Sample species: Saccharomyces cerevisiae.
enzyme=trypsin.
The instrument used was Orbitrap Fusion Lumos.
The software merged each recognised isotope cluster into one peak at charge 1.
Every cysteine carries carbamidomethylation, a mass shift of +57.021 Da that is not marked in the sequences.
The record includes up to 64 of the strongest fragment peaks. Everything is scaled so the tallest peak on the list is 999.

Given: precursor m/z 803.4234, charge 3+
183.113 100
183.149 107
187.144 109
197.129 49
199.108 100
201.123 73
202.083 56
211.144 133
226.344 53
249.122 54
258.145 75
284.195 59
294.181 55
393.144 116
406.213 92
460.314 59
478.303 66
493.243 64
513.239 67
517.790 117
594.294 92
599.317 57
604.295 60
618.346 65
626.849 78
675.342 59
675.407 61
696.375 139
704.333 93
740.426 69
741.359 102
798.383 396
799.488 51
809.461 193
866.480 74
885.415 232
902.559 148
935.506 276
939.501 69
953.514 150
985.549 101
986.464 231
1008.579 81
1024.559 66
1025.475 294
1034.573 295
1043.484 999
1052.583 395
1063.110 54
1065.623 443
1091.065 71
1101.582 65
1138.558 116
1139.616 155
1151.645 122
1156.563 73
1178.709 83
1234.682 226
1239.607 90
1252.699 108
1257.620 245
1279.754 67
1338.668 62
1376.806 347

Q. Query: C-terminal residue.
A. K, lysine.

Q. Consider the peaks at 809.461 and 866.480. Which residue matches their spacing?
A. Observed 57.019, residue mass 57.021, matched to glycine (G).

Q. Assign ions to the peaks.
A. 406.21 [y3], 493.24 [y4], 594.29 [y5], 741.36 [y6], 798.38 [y7], 885.42 [y8], 986.46 [y9], 1043.48 [y10], 1156.56 [y11], 1257.62 [y12], 211.14 [b2], 478.30 [b5], 696.38 [b7], 809.46 [b8], 866.48 [b9], 953.51 [b10], 1052.58 [b11], 1151.65 [b12], 1252.70 [b13], 258.15 [y2-NH3], 1025.48 [y10-H2O], 513.24 [y10-H2O^2], 1138.56 [y11-H2O], 1239.61 [y12-H2O], 1338.67 [y13-H2O], 935.51 [b10-H2O], 1034.57 [b11-H2O], 1234.68 [b13-H2O], 183.15 [a2], 183.11 [internal LS-H2O], 201.12 [internal LS], 249.12 [internal FT]

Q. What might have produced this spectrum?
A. {"LPPGLSMLGSVVTLGTSGFTSMQK": "98%"}

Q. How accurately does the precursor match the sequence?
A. Theory gives m/z 803.4236; the error is then -0.3 ppm.